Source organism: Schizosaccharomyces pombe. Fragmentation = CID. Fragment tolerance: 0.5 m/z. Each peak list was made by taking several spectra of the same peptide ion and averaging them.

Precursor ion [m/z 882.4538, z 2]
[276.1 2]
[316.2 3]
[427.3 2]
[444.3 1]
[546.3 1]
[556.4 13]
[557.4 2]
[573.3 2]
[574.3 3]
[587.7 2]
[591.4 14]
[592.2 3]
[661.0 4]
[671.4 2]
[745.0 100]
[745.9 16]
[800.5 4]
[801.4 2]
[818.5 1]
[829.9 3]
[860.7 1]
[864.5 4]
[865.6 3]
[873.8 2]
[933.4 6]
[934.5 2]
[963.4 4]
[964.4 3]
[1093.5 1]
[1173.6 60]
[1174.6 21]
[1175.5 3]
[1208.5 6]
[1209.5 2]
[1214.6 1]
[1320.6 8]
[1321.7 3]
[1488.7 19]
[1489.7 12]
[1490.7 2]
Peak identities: 556.4 y5, 963.4 y8 +YED, 1173.6 y10 +PL, 1320.6 y11 +F, 661.0 y11 2+, 1488.7 y13 +PA, 745.0 y13 2+, 276.1 b2 +FQ, 591.4 b5 +PAF, 801.4 b7 +PL, 964.4 b8 +Y, 1093.5 b9 +E, 1208.5 b10 +D, 1489.7 b13 +PAI, 427.3 b4-NH3, 573.3 b5-H2O, 574.3 b5-NH3, 557.4 y5 isotope, 1174.6 y10 isotope, 1209.5 b10 isotope, 1321.7 y11 isotope, 1490.7 b13 isotope
Best match: FQPAFPLYEDPAIQK, 0.99
Modified residues: none; Calculated mass: 1762.8930 Da; Share of listed intensity explained: 83%; Residues the ladder does not order: F1-Q2, P3-A4, P6-L7, P11-I13, Q14-K15